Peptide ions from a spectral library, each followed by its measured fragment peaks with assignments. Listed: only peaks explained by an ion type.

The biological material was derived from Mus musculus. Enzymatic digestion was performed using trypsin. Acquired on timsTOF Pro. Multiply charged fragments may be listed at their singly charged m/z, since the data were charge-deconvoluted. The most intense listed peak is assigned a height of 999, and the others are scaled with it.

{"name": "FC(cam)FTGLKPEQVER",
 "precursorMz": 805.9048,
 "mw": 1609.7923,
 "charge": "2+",
 "mz": [1463.73,1303.69,1055.58,885.46,757.38,740.37,726.32,578.82,308.10],
 "I": [149,79,245,121,999,111,76,83,136],
 "annotation": ["y12","y11","y9","y7","y6","y6-NH3","b6","y10++","b2"]}
Confidence in the match: confident, 99%

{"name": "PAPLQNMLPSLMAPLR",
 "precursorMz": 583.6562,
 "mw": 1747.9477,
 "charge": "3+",
 "mz": [884.50,865.46,787.45,752.38,735.35,700.41,697.37,621.33,587.33,551.31,507.30,456.29,385.26,379.23],
 "I": [999,75,102,255,86,68,46,338,161,28,47,79,73,39],
 "annotation": ["y8","b8","y7","b7","b7-NH3","y6","int PLQNML","b6","y5","y15+++","b5","y4","y3","b4"]}
Confidence in the match: confident, 99%

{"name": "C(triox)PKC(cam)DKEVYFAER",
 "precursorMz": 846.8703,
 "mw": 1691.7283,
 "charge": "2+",
 "mz": [1692.73,1541.74,1444.68,1316.59,1156.55,1008.41,913.44,784.39,685.33,377.15],
 "I": [999,366,57,70,14,11,19,25,31,18],
 "annotation": ["parent","y12","y11","y10","y9","b8","y7","y6","y5","b3"]}
Confidence in the match: fairly confident, 90%